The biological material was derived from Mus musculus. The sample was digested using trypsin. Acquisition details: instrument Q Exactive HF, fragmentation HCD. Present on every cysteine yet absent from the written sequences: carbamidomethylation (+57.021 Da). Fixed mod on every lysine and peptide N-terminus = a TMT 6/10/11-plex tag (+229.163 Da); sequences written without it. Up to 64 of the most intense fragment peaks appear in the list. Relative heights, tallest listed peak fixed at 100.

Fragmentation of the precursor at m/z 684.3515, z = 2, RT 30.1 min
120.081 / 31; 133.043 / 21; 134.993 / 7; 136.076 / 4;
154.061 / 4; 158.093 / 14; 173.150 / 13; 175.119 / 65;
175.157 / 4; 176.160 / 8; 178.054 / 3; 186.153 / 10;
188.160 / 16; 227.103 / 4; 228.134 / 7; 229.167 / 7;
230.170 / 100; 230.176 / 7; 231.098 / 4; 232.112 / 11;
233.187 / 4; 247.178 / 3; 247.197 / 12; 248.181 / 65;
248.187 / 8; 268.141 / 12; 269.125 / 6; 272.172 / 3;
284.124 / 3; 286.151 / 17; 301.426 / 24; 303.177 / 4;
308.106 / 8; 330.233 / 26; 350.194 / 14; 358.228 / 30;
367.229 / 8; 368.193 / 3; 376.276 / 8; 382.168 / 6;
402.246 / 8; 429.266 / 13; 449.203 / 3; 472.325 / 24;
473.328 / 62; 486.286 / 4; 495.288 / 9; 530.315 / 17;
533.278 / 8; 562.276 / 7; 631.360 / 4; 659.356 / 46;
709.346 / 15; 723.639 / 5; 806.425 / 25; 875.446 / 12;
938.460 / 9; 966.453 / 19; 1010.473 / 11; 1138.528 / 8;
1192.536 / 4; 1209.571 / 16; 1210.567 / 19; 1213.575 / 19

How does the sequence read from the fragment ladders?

For the precursor at m/z 684.3515 in charge state 2+, the neutral mass is 1366.688 Da.

y series (read from the C-terminus; start 19.018, water plus a proton):
y1 175.119: +156.101 = R
y2 303.177: +128.058 = Q
y3 402.246: +99.069 = V
y4 562.276: +160.030 = C(+57.02)
y5 709.346: +147.070 = F
y? 1010.473: +301.127 = a gap, left open
MH+ minus the last y ion: 357.22 = Q with the terminal +229.16

The b series goes from the N-terminus, and its starting value is a proton (1.007):
b1 358.228: +357.221 = Q with the terminal +229.16
b2 429.266: +71.038 = A
b3 530.315: +101.049 = T
b4 659.356: +129.041 = E
b5 806.425: +147.069 = F
b6 966.453: +160.028 = C(+57.02)
How far from the last b ion to MH+ minus water? 383.23 = a gap, left open

The matching sequence is QATEFCVQR, which has a calculated mass of 1366.687 Da.

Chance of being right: 0.99
Matched peaks:
| m/z | ion |
|---|---|
| 230.170 | whole tag |
| 175.119 | y1 |
| 659.356 | b4 |
| 120.081 | imm. F |
| 358.228 | b1 |
| 330.233 | a1 |
| 806.425 | b5 |
| 133.043 | imm. C(cam) |
| 966.453 | b6 |
| 286.151 | y2-NH3 |
| 530.315 | b3 |
| 709.346 | y5 |
| 158.093 | y1-NH3 |
| 429.266 | b2 |
| 1010.473 | y8 |
| 938.460 | a6 |
| 402.246 | y3 |
| 562.276 | y4 |
| 303.177 | y2 |
| 631.360 | a4 |
| 449.203 | internal ATEF |